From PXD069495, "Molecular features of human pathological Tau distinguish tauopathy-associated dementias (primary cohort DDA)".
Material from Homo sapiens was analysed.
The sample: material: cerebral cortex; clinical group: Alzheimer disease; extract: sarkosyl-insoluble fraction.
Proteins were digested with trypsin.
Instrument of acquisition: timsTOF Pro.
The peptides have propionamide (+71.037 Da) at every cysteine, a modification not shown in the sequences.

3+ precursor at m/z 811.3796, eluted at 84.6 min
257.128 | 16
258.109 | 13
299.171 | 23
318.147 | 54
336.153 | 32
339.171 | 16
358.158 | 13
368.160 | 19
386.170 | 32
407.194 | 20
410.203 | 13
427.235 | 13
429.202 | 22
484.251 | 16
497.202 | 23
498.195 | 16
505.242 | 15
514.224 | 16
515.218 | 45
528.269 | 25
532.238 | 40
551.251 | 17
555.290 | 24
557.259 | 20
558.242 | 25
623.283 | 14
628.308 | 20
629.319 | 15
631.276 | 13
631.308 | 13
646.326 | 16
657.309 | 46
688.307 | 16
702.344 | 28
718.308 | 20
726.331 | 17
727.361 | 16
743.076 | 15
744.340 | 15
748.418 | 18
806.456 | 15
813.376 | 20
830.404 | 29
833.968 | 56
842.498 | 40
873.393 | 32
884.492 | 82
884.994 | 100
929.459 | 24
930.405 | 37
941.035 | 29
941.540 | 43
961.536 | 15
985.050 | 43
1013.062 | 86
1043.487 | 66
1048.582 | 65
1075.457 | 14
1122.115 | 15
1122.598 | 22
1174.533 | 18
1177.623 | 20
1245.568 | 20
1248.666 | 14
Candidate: VAEDLESEGLMAEEVQAVQQQE
Assignment confidence: 99%
Other candidates: none
Precursor error: +4.5 ppm | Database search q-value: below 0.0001
Fragment matches:
257.128 | 16 <none>
258.109 | 13 <y2-H2O>
299.171 | 23 <int VQA>
318.147 | 54 <none>
336.153 | 32 <none>
339.171 | 16 <none>
358.158 | 13 <none>
368.160 | 19 <none>
386.170 | 32 <y3-H2O>
407.194 | 20 <none>
410.203 | 13 <none>
427.235 | 13 <int QAVQ>
429.202 | 22 <int AEDL>
484.251 | 16 <int VQQQ>
497.202 | 23 <none>
498.195 | 16 <none>
505.242 | 15 <none>
514.224 | 16 <y4-H2O>
515.218 | 45 <y4-NH3>
528.269 | 25 <b5>
532.238 | 40 <y4>
551.251 | 17 <none>
555.290 | 24 <none>
557.259 | 20 <none>
558.242 | 25 <none>
623.283 | 14 <none>
628.308 | 20 <none>
629.319 | 15 <a6>
631.276 | 13 <none>
631.308 | 13 <y5>
646.326 | 16 <none>
657.309 | 46 <b6>
688.307 | 16 <none>
702.344 | 28 <y6>
718.308 | 20 <none>
726.331 | 17 <b7-H2O>
727.361 | 16 <none>
743.076 | 15 <none>
744.340 | 15 <b7>
748.418 | 18 <none>
806.456 | 15 <none>
813.376 | 20 <y7-NH3>
830.404 | 29 <y7>
833.968 | 56 <none>
842.498 | 40 <none>
873.393 | 32 <b8>
884.492 | 82 <none>
884.994 | 100 <none>
929.459 | 24 <y8>
930.405 | 37 <b9>
941.035 | 29 <none>
941.540 | 43 <none>
961.536 | 15 <none>
985.050 | 43 <none>
1013.062 | 86 <none>
1043.487 | 66 <b10>
1048.582 | 65 <none>
1075.457 | 14 <none>
1122.115 | 15 <none>
1122.598 | 22 <none>
1174.533 | 18 <b11>
1177.623 | 20 <none>
1245.568 | 20 <b12>
1248.666 | 14 <none>